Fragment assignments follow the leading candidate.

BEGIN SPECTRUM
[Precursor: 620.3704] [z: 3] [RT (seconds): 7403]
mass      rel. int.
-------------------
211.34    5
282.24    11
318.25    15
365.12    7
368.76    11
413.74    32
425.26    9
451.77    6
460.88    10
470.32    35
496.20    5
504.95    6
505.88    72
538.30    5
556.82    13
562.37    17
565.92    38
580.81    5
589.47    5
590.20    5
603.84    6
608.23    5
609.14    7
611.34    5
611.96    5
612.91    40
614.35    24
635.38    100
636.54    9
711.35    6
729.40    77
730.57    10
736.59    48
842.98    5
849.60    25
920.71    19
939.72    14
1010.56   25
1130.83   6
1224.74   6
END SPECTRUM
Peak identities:
635.38,y5
729.40,b4
505.88,b7++
736.59,y6
612.91,b9++
565.92,y10++
470.32,b2-H2O or b6++
413.74,b5++
1010.56,b7
849.60,y7
920.71,y8
562.37,b8++
318.25,y5++
939.72,b6
556.82,y10-H2O++
368.76,y6++
730.57,b4 isotope
460.88,y8++
425.26,y3
636.54,y5 isotope
451.77,y8-H2O++
711.35,b4-H2O
603.84,b9-H2O++
1130.83,y10
1224.74,b9
538.30,y4
842.98,b13++
Shortlist:
1) [TMT6plex]-EEQLPLALTPLLHR (0.99)
PTMs: a TMT 6/10/11-plex tag on the N-terminus; Calculated monoisotopic mass: 1858.0879 Da; Precursor error: +0.8 ppm; Explained intensity: 87%; Cleavages seen: 9 of 13; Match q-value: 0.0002; Source protein: CCR4-NOT transcription complex subunit 1 (PAPYR_2662, A0ABQ8UNT2); Organism: Paratrimastix pyriformis; Observed mass: 1858.089 Da

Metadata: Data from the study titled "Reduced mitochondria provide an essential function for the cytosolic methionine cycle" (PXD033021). Material from Paratrimastix pyriformis was analysed. Recorded for this sample: material: cells; tmt channels: differential centrifugation subcellular fractions (LOPIT). The proteins were cleaved with trypsin. Data were collected with CID fragmentation on Orbitrap Fusion. Fragment m/z values are accurate only to about 0.5.